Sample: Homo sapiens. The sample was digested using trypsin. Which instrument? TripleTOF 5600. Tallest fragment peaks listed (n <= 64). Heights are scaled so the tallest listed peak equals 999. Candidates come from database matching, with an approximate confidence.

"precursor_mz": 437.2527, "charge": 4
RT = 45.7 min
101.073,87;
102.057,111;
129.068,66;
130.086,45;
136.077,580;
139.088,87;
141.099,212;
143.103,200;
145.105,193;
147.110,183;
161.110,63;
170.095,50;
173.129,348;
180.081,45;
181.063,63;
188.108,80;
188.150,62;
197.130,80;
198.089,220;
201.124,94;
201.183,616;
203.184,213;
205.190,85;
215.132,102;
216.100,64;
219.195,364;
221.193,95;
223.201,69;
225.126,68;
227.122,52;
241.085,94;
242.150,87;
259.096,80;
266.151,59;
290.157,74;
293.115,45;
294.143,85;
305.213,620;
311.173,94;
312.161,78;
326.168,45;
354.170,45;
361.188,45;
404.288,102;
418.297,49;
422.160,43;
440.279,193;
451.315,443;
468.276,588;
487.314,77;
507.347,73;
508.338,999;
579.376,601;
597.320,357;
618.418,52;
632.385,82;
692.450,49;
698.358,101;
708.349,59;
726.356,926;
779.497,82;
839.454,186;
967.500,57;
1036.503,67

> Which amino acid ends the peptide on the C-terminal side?
K (lysine).

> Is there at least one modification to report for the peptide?
Yes, it carries an iTRAQ 8-plex tag on the N-terminus and an iTRAQ 8-plex tag on K10.

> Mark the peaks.
136.08 imm(Y)
173.13 int SL-CO
201.12 int SL
242.15 int LQ
305.21 intact tag
440.28 a1
451.32 y1
468.28 b1
508.34 y2
579.38 y3
597.32 b2
692.45 y4
698.36 a3
708.35 b3-H2O
726.36 b3
779.50 y5
839.45 b4
967.50 b5

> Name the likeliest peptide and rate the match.
  [iTRAQ8plex]-YEELQSLAGK[iTRAQ8plex] | highly likely, 90%
  [iTRAQ8plex]-YEELQVTAGK[iTRAQ8plex] | less likely, 10%

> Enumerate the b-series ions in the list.
b1, b2, b3, b4 and b5.

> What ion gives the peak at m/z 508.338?
mz=508.338; ion=y2; description=the last 2 residues (GK), charge 1+